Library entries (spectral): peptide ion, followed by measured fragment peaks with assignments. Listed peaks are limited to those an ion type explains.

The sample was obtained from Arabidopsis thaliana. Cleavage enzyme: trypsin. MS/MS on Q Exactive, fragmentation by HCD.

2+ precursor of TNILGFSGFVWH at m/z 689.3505
110.072   53 (immonium H)
120.081   46 (immonium F)
156.077   188 (y1)
188.103   24 (a2)
198.087   19 (b2-H2O)
199.072   31 (b2-NH3)
199.179   35 (int IL-CO)
200.139   22 (int NI-CO)
216.098   1000 (b2)
227.175   18 (int IL)
228.134   19 (int NI)
292.128   33 (int GFS)
301.187   40 (a3)
312.156   21 (b3-NH3)
324.146   54 (y2-H2O)
329.181   313 (b3)
342.155   224 (y2)
391.197   20 (int SGFV)
441.225   41 (y3)
588.296   15 (y4)
645.311   27 (y5)
732.344   72 (y6)
879.411   26 (y7)
936.435   130 (y8)
1049.518   68 (y9)
Confidence: near certain, 99%

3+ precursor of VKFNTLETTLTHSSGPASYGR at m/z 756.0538
175.119   133 (y1)
187.144   72 (int TL-CO)
215.138   67 (int TL)
228.170   575 (b2)
232.140   87 (y2)
239.114   82 (int TH)
262.117   97 (int FN)
329.180   75 (int NTL)
357.228   72 (b3-H2O)
363.166   96 (int FNT)
375.238   264 (b3)
395.201   70 (y3)
482.236   103 (y4)
500.733   126 (y10-H2O^2)
509.735   255 (y10^2)
560.260   124 (y11^2)
650.323   258 (y6)
684.362   41 (b12-H2O^2)
707.344   354 (y7)
717.850   166 (y14^2)
723.030   256 (y20^3)
736.889   41 (b13^2)
750.052   158 (p-H2O^3)
750.383   263 (p-NH3^3)
773.370   94 (y15-H2O^2)
782.372   194 (y15^2)
794.378   628 (y8)
838.915   191 (y16^2)
839.416   222 (y16^2+i)
880.436   42 (y17-H2O^2)
880.941   70 (y17-H2O^2+i)
881.409   968 (y9)
889.437   253 (y17^2)
937.456   104 (y18-H2O^2)
937.945   105 (y18-NH3^2)
946.461   276 (y18^2)
1010.986   178 (y19-H2O^2)
1011.484   272 (y19-NH3^2)
1016.536   156 (b9-H2O)
1018.469   541 (y10)
1019.995   1000 (y19^2)
1119.514   444 (y11)
1232.609   127 (y12)
1248.686   74 (b11)
1333.646   118 (y13)
1434.694   151 (y14)
1563.741   98 (y15)
Confidence: near certain, 99%